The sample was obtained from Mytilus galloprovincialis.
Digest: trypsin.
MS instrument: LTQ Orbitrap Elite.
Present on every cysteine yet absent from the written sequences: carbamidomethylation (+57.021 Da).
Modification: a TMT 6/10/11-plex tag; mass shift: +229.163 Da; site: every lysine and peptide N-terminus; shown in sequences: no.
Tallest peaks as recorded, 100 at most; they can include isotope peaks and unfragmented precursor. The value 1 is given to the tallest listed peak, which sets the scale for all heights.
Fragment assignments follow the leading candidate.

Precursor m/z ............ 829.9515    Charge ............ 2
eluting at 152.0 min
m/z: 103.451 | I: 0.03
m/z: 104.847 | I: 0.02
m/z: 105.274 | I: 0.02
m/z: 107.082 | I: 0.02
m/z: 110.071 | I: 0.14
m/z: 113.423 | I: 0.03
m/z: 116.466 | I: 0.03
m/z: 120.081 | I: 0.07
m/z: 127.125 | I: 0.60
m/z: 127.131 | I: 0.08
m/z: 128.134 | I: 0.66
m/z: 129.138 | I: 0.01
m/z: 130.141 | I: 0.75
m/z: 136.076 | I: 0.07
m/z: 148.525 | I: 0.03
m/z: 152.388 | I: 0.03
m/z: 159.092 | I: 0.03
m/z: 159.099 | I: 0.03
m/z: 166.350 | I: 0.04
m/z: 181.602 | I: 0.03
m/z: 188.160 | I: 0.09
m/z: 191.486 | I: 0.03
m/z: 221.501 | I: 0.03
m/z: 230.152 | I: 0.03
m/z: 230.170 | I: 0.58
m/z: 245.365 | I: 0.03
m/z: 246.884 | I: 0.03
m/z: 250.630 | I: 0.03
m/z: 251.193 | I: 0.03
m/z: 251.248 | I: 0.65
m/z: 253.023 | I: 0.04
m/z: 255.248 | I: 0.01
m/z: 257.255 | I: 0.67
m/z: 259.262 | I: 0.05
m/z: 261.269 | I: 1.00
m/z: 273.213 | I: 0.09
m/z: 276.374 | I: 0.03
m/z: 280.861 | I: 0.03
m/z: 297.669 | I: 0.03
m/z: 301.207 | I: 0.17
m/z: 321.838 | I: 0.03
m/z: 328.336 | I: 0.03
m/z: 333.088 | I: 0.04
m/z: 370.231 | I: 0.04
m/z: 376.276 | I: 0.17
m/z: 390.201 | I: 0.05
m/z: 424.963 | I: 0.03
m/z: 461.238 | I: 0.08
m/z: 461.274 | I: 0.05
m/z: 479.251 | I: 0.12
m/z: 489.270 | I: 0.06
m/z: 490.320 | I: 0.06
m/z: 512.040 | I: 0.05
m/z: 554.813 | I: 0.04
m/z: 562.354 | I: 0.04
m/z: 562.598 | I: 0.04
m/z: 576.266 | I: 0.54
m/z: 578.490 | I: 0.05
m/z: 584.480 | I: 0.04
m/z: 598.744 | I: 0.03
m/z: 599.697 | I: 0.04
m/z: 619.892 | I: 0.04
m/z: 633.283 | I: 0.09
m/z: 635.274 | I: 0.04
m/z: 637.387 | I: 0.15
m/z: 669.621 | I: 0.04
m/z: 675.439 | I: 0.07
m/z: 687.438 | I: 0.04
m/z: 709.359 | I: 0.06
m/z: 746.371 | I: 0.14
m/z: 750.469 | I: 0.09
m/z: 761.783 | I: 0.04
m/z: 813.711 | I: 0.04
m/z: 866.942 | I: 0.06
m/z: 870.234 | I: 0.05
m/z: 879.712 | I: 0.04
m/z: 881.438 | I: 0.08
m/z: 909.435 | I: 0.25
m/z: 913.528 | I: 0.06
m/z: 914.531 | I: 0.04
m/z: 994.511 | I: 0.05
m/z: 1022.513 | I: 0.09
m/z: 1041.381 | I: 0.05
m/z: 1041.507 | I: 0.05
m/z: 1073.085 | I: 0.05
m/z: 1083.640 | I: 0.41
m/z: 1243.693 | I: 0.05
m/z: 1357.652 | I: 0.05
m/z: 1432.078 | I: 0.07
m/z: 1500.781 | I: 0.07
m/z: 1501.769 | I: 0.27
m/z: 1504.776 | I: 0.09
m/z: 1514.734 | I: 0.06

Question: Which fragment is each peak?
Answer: Imm-F 120.08, reporter 127.13, reporter 127.13, reporter 128.13, reporter 129.14, reporter 130.14, Imm-Y 136.08, tag ion 230.17, a1 273.21, b1 301.21, CN[Deamidated]G internal 333.09, y1 376.28, b2 461.24, y2 490.32, b3 576.27, b4 633.28, y3 637.39, b5 746.37, y4 750.47, a6 881.44, b6 909.44, y5 913.53, y5 M+1 914.53, b7 1022.51, y7 1083.64

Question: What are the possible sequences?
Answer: ACN[Deamidated]GLYIFNK (confidence 99%)

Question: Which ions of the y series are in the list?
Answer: y1, y2, y3, y4, y5 and y7.

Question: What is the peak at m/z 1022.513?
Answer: The annotation at m/z 1022.513 is b7, which stands for the first 7 residues (ACNGLYI), charge 1+.